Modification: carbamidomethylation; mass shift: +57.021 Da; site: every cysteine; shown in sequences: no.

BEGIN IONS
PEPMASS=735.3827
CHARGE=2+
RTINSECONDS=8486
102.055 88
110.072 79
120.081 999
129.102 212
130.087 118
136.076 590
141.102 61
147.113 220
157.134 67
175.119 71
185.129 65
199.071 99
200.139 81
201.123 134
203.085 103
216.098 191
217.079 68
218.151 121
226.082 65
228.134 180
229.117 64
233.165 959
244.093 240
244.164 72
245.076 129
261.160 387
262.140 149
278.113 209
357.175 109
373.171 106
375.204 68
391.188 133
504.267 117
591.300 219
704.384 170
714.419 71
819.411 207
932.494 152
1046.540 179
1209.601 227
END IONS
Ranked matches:
* FLYNLDLSLEDK - 0.99
Mods: none
Precursor error: +4.0 ppm
Share of listed intensity explained: 78%
Bonds covered: 9 of 11
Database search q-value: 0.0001
Source protein: formate--tetrahydrofolate ligase (CELE_K07E3.4, Q21284)
Residues: 519-530
Organism: Caenorhabditis elegans
Peak labels: imm(E) at 102.055, imm(F) at 120.081, y1-H2O at 129.102, y1-NH3 at 130.087, imm(Y) at 136.076, y1 at 147.113, NL-CO internal at 200.139, LS internal at 201.123, NL internal at 228.134, LD internal at 229.117, a2 at 233.165, ED internal at 245.076, b2 at 261.160, y2 at 262.140, YN internal at 278.113, y3-H2O at 373.171, y4 at 504.267, y5 at 591.300, y6 at 704.384, y7 at 819.411, y8 at 932.494, y9 at 1046.540, y10 at 1209.601

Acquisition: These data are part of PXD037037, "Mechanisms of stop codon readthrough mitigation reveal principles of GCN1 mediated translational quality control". The study covers Caenorhabditis elegans and Homo sapiens. The proteins underwent trypsin digestion. Mass spectrometer Q Exactive HF, fragmentation HCD.